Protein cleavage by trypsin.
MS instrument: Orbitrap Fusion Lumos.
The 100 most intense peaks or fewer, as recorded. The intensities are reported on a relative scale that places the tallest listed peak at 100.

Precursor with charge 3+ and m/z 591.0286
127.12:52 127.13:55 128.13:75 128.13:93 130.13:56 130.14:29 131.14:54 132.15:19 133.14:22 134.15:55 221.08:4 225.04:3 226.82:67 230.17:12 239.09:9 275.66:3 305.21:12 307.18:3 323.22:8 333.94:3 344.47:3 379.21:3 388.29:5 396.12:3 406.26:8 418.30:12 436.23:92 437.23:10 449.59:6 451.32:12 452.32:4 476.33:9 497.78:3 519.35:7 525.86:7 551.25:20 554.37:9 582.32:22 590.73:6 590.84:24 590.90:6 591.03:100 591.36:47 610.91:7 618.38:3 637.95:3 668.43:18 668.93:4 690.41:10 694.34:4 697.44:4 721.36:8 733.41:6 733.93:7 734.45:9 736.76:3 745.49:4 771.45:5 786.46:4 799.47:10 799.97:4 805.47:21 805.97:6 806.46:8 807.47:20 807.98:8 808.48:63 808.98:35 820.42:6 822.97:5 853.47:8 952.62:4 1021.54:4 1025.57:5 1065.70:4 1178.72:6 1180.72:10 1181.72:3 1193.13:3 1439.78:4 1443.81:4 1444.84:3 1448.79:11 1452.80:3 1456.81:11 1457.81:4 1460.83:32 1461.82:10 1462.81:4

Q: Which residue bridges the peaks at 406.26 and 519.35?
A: It works out to 113.09, which fits leucine or isoleucine (L/I) (residue mass 113.08).

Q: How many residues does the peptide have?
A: It contains 11 residues.

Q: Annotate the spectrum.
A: 379.21 -> y3 | 436.23 -> y4 | 551.25 -> y5 | 721.36 -> y7 | 820.42 -> y8 | 406.26 -> b1 | 519.35 -> b2 | 476.33 -> b3 2+ | 525.86 -> b4 2+ | 554.37 -> b5 2+ | 610.91 -> b6 2+ | 668.43 -> b7 2+ | 591.03 -> prec 3+ | 305.21 -> cleaved tag | 127.12 -> reporter ion | 127.13 -> reporter ion | 128.13 -> reporter ion | 128.13 -> reporter ion | 130.13 -> reporter ion | 130.14 -> reporter ion | 131.14 -> reporter ion | 132.15 -> reporter ion | 133.14 -> reporter ion | 134.15 -> reporter ion | 437.23 -> y4 M+1 | 591.36 -> prec 3+ M+1 | 668.93 -> b7 2+ M+1

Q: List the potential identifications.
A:
* (tmtpro)-TIK(tmtpro)VGIN(deam)GFGR (secure, 99%)